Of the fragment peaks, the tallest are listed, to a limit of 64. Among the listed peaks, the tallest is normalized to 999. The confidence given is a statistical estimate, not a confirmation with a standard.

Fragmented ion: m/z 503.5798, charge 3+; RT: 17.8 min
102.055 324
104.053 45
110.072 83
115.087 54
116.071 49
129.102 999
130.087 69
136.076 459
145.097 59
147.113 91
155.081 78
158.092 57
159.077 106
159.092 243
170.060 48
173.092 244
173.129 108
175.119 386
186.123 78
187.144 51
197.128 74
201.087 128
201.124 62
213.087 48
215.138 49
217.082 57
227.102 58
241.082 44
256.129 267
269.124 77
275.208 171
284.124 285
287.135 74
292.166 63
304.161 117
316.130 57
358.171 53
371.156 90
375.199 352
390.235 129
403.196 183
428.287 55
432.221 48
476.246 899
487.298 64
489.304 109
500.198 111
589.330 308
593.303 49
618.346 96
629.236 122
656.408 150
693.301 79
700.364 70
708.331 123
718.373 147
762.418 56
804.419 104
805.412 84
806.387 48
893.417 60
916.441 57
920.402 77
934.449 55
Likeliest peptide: (+57.02)-YKPESEELTAER
Est. probability: 45%
Not ruled out: YKPE(+57.02)SEELTAER 25%; something unlisted 30%
These differ only in where the modification sits.
Identified fragments, assuming the first:
102.055 324 E immonium
104.053 45 unassigned
110.072 83 unassigned
115.087 54 unassigned
116.071 49 unassigned
129.102 999 unassigned
130.087 69 unassigned
136.076 459 Y immonium
145.097 59 unassigned
147.113 91 unassigned
155.081 78 unassigned
158.092 57 y1-NH3
159.077 106 unassigned
159.092 243 unassigned
170.060 48 unassigned
173.092 244 unassigned
173.129 108 unassigned
175.119 386 y1
186.123 78 unassigned
187.144 51 unassigned
197.128 74 unassigned
201.087 128 unassigned
201.124 62 unassigned
213.087 48 unassigned
215.138 49 unassigned
217.082 57 unassigned
227.102 58 unassigned
241.082 44 unassigned
256.129 267 unassigned
269.124 77 unassigned
275.208 171 unassigned
284.124 285 unassigned
287.135 74 y2-NH3
292.166 63 unassigned
304.161 117 y2
316.130 57 unassigned
358.171 53 y3-NH3
371.156 90 unassigned
375.199 352 y3
390.235 129 unassigned
403.196 183 unassigned
428.287 55 unassigned
432.221 48 unassigned
476.246 899 y4
487.298 64 unassigned
489.304 109 unassigned
500.198 111 unassigned
589.330 308 y5
593.303 49 unassigned
618.346 96 unassigned
629.236 122 unassigned
656.408 150 unassigned
693.301 79 unassigned
700.364 70 y6-H2O
708.331 123 unassigned
718.373 147 y6
762.418 56 unassigned
804.419 104 unassigned
805.412 84 unassigned
806.387 48 unassigned
893.417 60 unassigned
916.441 57 y8-H2O
920.402 77 b7
934.449 55 y8

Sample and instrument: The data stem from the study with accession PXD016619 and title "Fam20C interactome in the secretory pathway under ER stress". The sample comes from Homo sapiens. Conditions of this sample: strain: HepG2; material: cells; genotype: FLAG-tagged Fam20C overexpression; extract: anti-FLAG immunoprecipitation, in-gel digest. The proteins underwent trypsin digestion. Measured on Q Exactive (HCD).